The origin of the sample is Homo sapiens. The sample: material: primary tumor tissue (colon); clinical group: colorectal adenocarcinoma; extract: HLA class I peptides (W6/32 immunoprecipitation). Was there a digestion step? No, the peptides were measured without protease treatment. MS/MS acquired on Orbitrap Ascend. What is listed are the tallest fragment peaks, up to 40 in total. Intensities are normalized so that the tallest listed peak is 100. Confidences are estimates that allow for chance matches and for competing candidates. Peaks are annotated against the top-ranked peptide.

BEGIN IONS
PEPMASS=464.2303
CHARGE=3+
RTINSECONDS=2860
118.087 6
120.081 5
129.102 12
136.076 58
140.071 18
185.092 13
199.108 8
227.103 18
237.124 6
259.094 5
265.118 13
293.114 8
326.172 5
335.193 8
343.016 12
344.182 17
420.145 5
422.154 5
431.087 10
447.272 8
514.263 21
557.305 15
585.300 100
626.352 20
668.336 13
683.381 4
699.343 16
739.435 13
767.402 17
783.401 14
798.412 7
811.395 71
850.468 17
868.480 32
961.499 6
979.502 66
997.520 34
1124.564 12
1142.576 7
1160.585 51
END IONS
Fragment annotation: 335.19 (y3 +STK), 626.35 (y5 +YK), 739.44 (y6 +I), 868.48 (y7 +E), 997.52 (y8 +E), 1160.59 (y9 +Y), 129.10 (y1-18), 850.47 (y7-18), 979.50 (y8-18), 1142.58 (y9-18), 422.15 (int YEE), 136.08 (imm. Y)
Possible peptides:
  ETYEEIYKSTK - 0.99
Modified residues: none; Formula: C62H95N13O23; Cleavages seen: 6 of 10; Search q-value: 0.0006; Source protein: U6 snRNA-associated Sm-like protein LSm3 (LSM3, P62310); Protein positions: 69-79; Taxon: Homo sapiens; Observed mass: 1389.669 Da